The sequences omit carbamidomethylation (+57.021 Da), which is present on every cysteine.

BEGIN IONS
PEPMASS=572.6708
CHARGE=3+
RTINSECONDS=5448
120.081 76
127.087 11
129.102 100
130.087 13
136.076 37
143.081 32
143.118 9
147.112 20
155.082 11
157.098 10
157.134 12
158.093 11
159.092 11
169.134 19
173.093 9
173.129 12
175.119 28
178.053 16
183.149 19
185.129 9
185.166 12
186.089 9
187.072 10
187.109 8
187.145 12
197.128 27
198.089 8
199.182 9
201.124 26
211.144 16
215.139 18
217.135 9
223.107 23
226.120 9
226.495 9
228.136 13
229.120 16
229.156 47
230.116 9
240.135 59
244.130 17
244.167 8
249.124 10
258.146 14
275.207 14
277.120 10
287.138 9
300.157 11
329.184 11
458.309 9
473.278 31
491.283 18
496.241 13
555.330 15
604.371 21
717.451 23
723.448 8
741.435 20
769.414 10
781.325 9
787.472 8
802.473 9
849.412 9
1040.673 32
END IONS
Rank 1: (carb)-VEFEKPLILLSEKK (prob. 80%); other (prob. 20%)
Peak assignments: 120.081 [immonium F] | 129.102 [y1-H2O] | 130.087 [y1-NH3] | 143.081 [b1] | 147.112 [y1] | 244.130 [a2] | 275.207 [y2] | 473.278 [y4-H2O] | 491.283 [y4] | 604.371 [y5] | 717.451 [y6] | 787.472 [y13(2+)] | 1040.673 [y9]

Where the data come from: The sample under study is from Sporothrix sp. Digestion: trypsin. Peptides were fragmented with HCD and the spectra were recorded on Orbitrap Exploris 480.